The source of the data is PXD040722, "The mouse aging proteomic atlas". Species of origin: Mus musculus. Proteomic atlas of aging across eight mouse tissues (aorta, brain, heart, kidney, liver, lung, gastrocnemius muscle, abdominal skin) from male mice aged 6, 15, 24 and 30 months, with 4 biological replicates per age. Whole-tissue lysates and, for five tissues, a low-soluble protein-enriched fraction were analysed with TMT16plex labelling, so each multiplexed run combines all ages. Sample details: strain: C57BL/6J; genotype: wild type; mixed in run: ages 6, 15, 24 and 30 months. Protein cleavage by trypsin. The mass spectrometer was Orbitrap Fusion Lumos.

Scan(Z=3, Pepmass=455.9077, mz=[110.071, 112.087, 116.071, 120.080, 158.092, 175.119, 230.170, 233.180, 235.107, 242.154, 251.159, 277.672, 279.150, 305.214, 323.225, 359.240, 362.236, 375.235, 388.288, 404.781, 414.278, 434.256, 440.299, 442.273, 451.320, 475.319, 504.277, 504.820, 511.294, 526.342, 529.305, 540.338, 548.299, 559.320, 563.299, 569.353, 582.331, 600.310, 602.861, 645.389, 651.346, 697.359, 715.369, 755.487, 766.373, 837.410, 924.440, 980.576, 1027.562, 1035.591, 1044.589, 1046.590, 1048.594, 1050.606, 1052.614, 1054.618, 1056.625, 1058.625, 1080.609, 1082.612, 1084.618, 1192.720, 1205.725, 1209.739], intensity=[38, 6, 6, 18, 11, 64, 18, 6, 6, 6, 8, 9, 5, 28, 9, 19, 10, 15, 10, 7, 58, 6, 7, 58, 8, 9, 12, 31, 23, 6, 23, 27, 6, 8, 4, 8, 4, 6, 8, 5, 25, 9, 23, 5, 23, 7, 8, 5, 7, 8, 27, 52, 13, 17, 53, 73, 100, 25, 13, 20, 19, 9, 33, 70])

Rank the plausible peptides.
[TMTpro]-HSADFETVR
Conf.: 99%

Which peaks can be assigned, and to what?
immonium H 110.071, immonium R-NH3 112.087, immonium F 120.080, y1-NH3 158.092, y1 175.119, whole tag 305.214, y3 375.235, a1 414.278, b1 442.273, y4 504.277, b2-H2O 511.294, b2 529.305, b3-H2O 582.331, y5 651.346, b4-H2O 697.359, b4 715.369, y6 766.373, y7 837.410, y8 924.440

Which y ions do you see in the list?
y1, y3, y4, y5, y6, y7 and y8.

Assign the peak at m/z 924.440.
m/z 924.440 is y8: the last 8 residues (SADFETVR), charge 1+.

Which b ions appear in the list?
b1, b2 and b4.

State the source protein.
Actin-related protein 2 (Actr2, P61161), residues 206 to 214; number of other genes with the same peptide: 1.